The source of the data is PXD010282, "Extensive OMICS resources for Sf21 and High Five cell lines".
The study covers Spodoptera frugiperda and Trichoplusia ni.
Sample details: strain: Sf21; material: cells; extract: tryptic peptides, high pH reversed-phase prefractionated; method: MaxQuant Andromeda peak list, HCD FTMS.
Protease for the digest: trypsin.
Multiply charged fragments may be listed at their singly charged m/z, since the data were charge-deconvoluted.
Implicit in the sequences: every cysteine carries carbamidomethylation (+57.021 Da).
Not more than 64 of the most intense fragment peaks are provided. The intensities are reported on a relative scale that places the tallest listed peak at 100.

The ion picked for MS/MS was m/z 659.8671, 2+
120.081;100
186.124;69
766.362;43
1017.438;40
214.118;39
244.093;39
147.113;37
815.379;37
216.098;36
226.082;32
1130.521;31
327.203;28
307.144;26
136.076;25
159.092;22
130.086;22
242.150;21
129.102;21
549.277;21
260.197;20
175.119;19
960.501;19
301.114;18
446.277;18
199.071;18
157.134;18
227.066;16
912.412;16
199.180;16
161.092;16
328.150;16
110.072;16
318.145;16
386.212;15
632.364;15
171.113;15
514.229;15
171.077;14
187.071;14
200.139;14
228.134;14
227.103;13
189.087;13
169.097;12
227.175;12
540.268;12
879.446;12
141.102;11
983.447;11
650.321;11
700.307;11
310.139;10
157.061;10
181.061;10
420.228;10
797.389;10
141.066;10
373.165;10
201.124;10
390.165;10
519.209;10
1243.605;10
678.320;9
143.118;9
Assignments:
y1 147.113
y4 540.268
y6 766.362
y7 879.446
b2 214.118
b3 327.203
y1-H2O 129.102
y1-NH3 130.086
a2 186.124
int PEY 390.165
int PEYE 519.209
imm Y 136.076
Putative IDs:
#1 NVLLLPEYETK 99%
Modifications: none
Molecular formula: C61H99N13O19
Precursor error: +1.2 ppm
Explained intensity: 25%
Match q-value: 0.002
Precursor neutral mass: 1317.720 Da
Termini: one end was not made by the enzyme
Residues whose order the peaks leave open: N1-V2, P6-E7, Y8-T10